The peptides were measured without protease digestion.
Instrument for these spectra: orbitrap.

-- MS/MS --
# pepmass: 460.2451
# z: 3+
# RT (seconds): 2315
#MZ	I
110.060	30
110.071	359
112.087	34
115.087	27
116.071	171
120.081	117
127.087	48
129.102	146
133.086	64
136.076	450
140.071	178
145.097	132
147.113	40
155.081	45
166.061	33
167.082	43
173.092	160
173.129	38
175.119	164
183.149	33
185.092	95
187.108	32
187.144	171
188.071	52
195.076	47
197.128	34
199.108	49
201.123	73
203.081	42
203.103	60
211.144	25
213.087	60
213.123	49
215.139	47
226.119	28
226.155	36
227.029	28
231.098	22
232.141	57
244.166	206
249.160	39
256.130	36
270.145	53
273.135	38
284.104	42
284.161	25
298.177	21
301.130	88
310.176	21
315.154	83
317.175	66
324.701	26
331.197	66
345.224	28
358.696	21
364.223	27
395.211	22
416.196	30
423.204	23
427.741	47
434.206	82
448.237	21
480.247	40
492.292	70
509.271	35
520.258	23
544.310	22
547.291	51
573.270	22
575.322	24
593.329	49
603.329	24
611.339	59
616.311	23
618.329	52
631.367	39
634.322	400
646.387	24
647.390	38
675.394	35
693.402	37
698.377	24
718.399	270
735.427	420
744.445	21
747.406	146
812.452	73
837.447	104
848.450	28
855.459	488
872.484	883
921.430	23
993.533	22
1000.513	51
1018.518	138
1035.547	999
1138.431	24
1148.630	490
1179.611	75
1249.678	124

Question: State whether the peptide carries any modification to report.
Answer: No modification to report.

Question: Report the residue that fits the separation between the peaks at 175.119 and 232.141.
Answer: A difference of 57.022 is observed; it matches glycine (G), residue mass 57.021.

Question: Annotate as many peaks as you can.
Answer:
y1+: 175.119
y2+: 232.141
y3+: 345.224
y4+: 492.292
y5++: 324.701
y6+: 735.427
y7+: 872.484
y8+: 1035.547
y9+: 1148.630
y10+: 1249.678
b2+: 231.098
y5-NH3+: 631.367
y6-NH3+: 718.399
y7-NH3+: 855.459
y7-H2O++: 427.741
y8-NH3+: 1018.518
y8-H2O++: 509.271
b2-H2O+: 213.087
a2+: 203.103
internal TL-CO: 187.144
internal TL-H2O: 197.128
internal TL: 215.139
internal YH-CO: 273.135
internal YH: 301.130
immonium H: 110.071
immonium R-NH3: 112.087
immonium F: 120.081
immonium Y: 136.076

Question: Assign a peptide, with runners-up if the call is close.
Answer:
1. ETLYHSRFLGR 0.99
Probable co-eluting peptide: ATLSICSPK, 2+, precursor 460.25. Ions: y1+ 147.113, b2+ 173.092, y2+ 244.166, y3+ 331.197, y4+ 434.206, y5+ 547.291, y6+ 634.322, y7+ 747.406, y8+ 848.450